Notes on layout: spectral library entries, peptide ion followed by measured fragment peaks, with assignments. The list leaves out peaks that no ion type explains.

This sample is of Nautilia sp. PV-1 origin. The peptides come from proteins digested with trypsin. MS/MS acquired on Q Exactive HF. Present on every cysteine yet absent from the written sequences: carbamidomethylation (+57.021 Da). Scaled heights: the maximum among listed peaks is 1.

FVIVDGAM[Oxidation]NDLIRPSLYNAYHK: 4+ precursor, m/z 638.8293
peak_mz 110.072; i 0.24; assignment Imm-H
peak_mz 120.081; i 0.78; assignment Imm-F
peak_mz 129.102; i 0.18; assignment y1-H2O
peak_mz 130.086; i 0.07; assignment y1-NH3
peak_mz 136.076; i 0.29; assignment Imm-Y
peak_mz 147.113; i 0.14; assignment y1
peak_mz 173.056; i 0.04; assignment int. DG
peak_mz 185.165; i 0.50; assignment int. VI-CO
peak_mz 187.108; i 0.03; assignment int. VD-CO
peak_mz 213.160; i 0.19; assignment int. VI
peak_mz 215.102; i 0.07; assignment int. VD
peak_mz 219.149; i 1.00; assignment a2
peak_mz 244.093; i 0.09; assignment int. DGA
peak_mz 247.144; i 0.62; assignment b2
peak_mz 266.160; i 0.11; assignment y2-H2O
peak_mz 272.123; i 0.04; assignment int. VDG
peak_mz 284.171; i 0.19; assignment y2
peak_mz 328.185; i 0.04; assignment int. IVD
peak_mz 360.228; i 0.07; assignment b3
peak_mz 391.128; i 0.03; assignment int. DGAM[Oxidation]
peak_mz 518.269; i 0.03; assignment y4
peak_mz 624.826; i 0.07; assignment y10++
peak_mz 625.327; i 0.07; assignment y10++ 13C
peak_mz 632.310; i 0.03; assignment y5
peak_mz 681.368; i 0.13; assignment y11++
peak_mz 737.914; i 0.21; assignment y12++
peak_mz 795.423; i 0.10; assignment y13++
peak_mz 843.936; i 0.08; assignment y14-NH3++
peak_mz 852.445; i 0.25; assignment y14++
peak_mz 852.943; i 0.36; assignment y14++ 13C
peak_mz 893.961; i 0.04; assignment y15-CH4SO++
peak_mz 894.462; i 0.08; assignment y15-CH4SO++ 13C
peak_mz 925.962; i 0.10; assignment y15++
peak_mz 926.461; i 0.13; assignment y15++ 13C
peak_mz 957.994; i 0.06; assignment y17-CH4SO++
peak_mz 958.494; i 0.09; assignment y17-CH4SO++ 13C
peak_mz 989.991; i 0.10; assignment y17++
peak_mz 1015.508; i 0.13; assignment y18-CH4SO++
peak_mz 1016.008; i 0.20; assignment y18-CH4SO++ 13C
peak_mz 1038.492; i 0.03; assignment y18-H2O++
peak_mz 1038.999; i 0.06; assignment y18-NH3++
peak_mz 1047.505; i 0.29; assignment y18++
peak_mz 1092.541; i 0.07; assignment y9
Match confidence: 0.99

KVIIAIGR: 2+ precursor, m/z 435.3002
peak_mz 101.108; i 0.03; assignment a1
peak_mz 158.092; i 0.02; assignment y1-NH3
peak_mz 175.119; i 0.07; assignment y1
peak_mz 185.128; i 0.01; assignment int. IA
peak_mz 185.165; i 0.03; assignment int. VI-CO
peak_mz 199.180; i 0.05; assignment int. II-CO
peak_mz 200.175; i 0.03; assignment a2
peak_mz 210.160; i 0.06; assignment b2-H2O
peak_mz 211.144; i 0.06; assignment b2-NH3
peak_mz 213.159; i 0.02; assignment int. VI
peak_mz 215.114; i 0.04; assignment y2-NH3
peak_mz 227.175; i 0.02; assignment int. II
peak_mz 228.170; i 0.06; assignment b2
peak_mz 232.140; i 0.03; assignment y2
peak_mz 298.212; i 0.05; assignment int. IIA
peak_mz 313.259; i 0.03; assignment a3
peak_mz 323.243; i 0.04; assignment b3-H2O
peak_mz 324.227; i 0.03; assignment b3-NH3
peak_mz 326.243; i 0.01; assignment int. VII
peak_mz 328.198; i 0.03; assignment y3-NH3
peak_mz 341.254; i 0.05; assignment b3
peak_mz 345.224; i 0.05; assignment y3
peak_mz 397.280; i 0.03; assignment int. VIIA
peak_mz 399.233; i 0.02; assignment y4-NH3
peak_mz 416.261; i 0.24; assignment y4
peak_mz 426.342; i 0.02; assignment a4
peak_mz 426.787; i 0.03; assignment precursor-NH3++
peak_mz 454.338; i 0.02; assignment b4
peak_mz 512.320; i 0.01; assignment y5-NH3
peak_mz 529.345; i 0.40; assignment y5
peak_mz 625.401; i 0.01; assignment y6-NH3
peak_mz 642.428; i 1.00; assignment y6
peak_mz 741.496; i 0.40; assignment y7
Match confidence: 0.99

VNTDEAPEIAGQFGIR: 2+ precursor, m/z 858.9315
peak_mz 169.097; i 0.02; assignment int. AP
peak_mz 175.119; i 0.02; assignment y1
peak_mz 186.124; i 0.02; assignment a2
peak_mz 188.103; i 0.01; assignment int. NT-CO
peak_mz 197.091; i 0.03; assignment b2-NH3
peak_mz 199.071; i 0.01; assignment int. TD-H2O
peak_mz 201.086; i 0.02; assignment int. EA
peak_mz 214.118; i 0.11; assignment b2
peak_mz 216.097; i 0.06; assignment int. NT
peak_mz 217.082; i 0.04; assignment int. TD
peak_mz 227.102; i 0.03; assignment int. PE
peak_mz 245.077; i 0.03; assignment int. DE
peak_mz 297.156; i 0.01; assignment b3-H2O
peak_mz 298.140; i 0.02; assignment b3-NH3
peak_mz 313.114; i 0.02; assignment int. NTD-H2O
peak_mz 315.165; i 0.03; assignment b3
peak_mz 316.113; i 0.06; assignment int. DEA
peak_mz 328.113; i 0.01; assignment int. TDE-H2O
peak_mz 331.124; i 0.03; assignment int. NTD
peak_mz 340.185; i 0.02; assignment int. PEI
peak_mz 345.224; i 0.03; assignment y3
peak_mz 346.124; i 0.04; assignment int. TDE
peak_mz 411.224; i 0.01; assignment int. APEI
peak_mz 412.182; i 0.01; assignment b4-H2O
peak_mz 413.166; i 0.01; assignment b4-NH3
peak_mz 417.160; i 0.04; assignment int. TDEA
peak_mz 430.192; i 0.03; assignment b4
peak_mz 460.165; i 0.04; assignment int. NTDE
peak_mz 492.291; i 0.03; assignment y4
peak_mz 541.225; i 0.02; assignment b5-H2O
peak_mz 544.298; i 0.05; assignment y10++
peak_mz 559.233; i 0.02; assignment b5
peak_mz 602.277; i 0.01; assignment a6
peak_mz 612.261; i 0.04; assignment b6-H2O
peak_mz 613.244; i 0.04; assignment b6-NH3
peak_mz 620.351; i 0.02; assignment y5
peak_mz 630.270; i 0.03; assignment b6
peak_mz 677.371; i 0.12; assignment y6
peak_mz 748.409; i 0.17; assignment y7
peak_mz 861.492; i 0.09; assignment y8
peak_mz 990.537; i 0.04; assignment y9
peak_mz 1069.583; i 0.01; assignment y10-H2O
peak_mz 1070.564; i 0.03; assignment y10-NH3
peak_mz 1087.587; i 1.00; assignment y10
peak_mz 1158.625; i 0.21; assignment y11
peak_mz 1269.655; i 0.01; assignment y12-H2O
peak_mz 1287.665; i 0.08; assignment y12
peak_mz 1402.693; i 0.06; assignment y13
peak_mz 1503.740; i 0.05; assignment y14
Match confidence: 0.99